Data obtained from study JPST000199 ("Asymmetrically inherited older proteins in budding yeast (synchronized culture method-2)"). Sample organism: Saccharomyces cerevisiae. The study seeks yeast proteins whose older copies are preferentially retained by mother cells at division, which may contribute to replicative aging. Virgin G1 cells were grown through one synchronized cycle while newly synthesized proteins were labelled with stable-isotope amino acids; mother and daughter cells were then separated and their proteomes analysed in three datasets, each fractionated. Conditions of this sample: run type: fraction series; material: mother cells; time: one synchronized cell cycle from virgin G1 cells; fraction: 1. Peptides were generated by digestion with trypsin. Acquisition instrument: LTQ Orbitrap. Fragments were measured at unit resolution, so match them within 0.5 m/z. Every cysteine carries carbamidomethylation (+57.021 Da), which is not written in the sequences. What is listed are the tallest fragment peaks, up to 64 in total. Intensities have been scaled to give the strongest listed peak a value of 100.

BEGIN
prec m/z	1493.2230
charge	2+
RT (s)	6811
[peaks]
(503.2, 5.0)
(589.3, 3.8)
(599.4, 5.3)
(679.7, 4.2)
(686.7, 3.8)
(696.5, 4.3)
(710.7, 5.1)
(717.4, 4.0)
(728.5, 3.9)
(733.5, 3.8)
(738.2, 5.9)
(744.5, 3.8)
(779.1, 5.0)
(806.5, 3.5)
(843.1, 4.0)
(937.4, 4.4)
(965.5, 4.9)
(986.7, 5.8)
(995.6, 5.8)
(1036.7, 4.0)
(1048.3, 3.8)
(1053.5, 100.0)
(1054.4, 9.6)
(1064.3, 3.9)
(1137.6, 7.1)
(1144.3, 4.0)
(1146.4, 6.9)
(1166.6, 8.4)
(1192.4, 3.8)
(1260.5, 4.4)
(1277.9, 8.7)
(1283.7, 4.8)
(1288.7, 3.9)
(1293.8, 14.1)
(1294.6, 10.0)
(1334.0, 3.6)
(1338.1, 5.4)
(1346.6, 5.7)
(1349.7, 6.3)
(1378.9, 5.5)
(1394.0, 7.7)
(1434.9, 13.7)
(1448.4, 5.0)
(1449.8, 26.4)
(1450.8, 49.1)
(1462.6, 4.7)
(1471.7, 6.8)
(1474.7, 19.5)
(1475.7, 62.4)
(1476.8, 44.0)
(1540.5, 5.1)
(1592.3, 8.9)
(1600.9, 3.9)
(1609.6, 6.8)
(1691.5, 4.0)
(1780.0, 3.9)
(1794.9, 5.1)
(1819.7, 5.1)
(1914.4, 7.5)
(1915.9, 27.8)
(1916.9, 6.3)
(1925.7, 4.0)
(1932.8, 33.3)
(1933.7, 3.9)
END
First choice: DSQSANNYALQLADTVQIPLDETEPPR - probable
Modified residues: none | Elemental formula: C127H201N35O48 | Calculated mass: 2984.4363 Da | Precursor mass error: -1.6 ppm | Share of listed intensity explained: 35% | Protein match: FACT complex subunit SPT16 (SPT16, P32558)
Fragment matches: 599.4 [y5], 717.4 [b7], 728.5 [y6], 1053.5 [y9], 1054.4 [y9 M+1], 1064.3 [b10], 1166.6 [y10], 1192.4 [b11], 1288.7 [b12-NH3], 1474.7 [b14-NH3], 1819.7 [b17], 1915.9 [b18-NH3], 1916.9 [b18-NH3 M+1], 1932.8 [b18], 1933.7 [b18 M+1]